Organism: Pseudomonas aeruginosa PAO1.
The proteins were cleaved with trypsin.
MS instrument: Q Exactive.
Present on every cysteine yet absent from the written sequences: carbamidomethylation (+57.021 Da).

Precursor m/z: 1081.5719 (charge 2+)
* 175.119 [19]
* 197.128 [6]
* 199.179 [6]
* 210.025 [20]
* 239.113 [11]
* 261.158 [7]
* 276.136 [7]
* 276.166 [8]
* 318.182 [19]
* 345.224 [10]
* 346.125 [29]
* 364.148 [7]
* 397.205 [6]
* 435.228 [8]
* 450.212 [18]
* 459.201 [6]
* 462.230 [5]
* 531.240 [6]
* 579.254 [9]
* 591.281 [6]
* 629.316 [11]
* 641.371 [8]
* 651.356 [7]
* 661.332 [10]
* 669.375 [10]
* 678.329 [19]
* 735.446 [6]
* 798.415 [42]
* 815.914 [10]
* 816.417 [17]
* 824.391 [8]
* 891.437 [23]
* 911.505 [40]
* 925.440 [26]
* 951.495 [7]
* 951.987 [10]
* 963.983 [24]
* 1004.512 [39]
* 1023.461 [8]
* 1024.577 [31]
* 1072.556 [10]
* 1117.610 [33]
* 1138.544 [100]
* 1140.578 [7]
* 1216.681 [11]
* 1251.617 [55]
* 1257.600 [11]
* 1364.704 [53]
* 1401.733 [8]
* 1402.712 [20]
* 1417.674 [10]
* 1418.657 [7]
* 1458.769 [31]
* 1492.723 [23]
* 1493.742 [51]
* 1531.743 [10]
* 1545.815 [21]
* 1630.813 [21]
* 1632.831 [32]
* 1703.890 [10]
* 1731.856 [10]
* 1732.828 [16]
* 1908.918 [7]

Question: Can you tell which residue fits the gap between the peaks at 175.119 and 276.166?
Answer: The peaks are 101.047 apart, matching threonine (T) with residue mass 101.048.

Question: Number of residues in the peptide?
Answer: It has 20 residues.

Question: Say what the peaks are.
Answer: y11 at 1138.544 | y12 at 1251.617 | y13 at 1364.704 | y14 at 1493.742 | b7 at 798.415 | b8 at 911.505 | b9 at 1024.577 | y8 at 925.440 | y15 at 1630.813 | y1 at 175.119 | b3 at 318.182 | y15++ isotope at 816.417 | internal TH at 239.113 | y16 at 1731.856 | y15++ at 815.914 | y6 at 661.332 | p-H2O++ at 1072.556 | b6 at 669.375 | y2 at 276.166 | y7 at 824.391 | y18++ at 951.495 | b2 at 261.158 | b6-H2O at 651.356 | y4 at 462.230

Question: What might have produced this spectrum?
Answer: LFGLTHELLGGVTYAQGETR (prob. 90%)

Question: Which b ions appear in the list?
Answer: b2, b3, b6, b7, b8 and b9.

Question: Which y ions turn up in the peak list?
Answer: y1, y2, y4, y6, y7, y8, y11, y12, y13, y14, y15, y16 and y18.

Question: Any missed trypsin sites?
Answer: It has none.

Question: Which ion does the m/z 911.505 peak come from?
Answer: That peak, m/z 911.505, is b8: the first 8 residues (LFGLTHEL), charge 1+.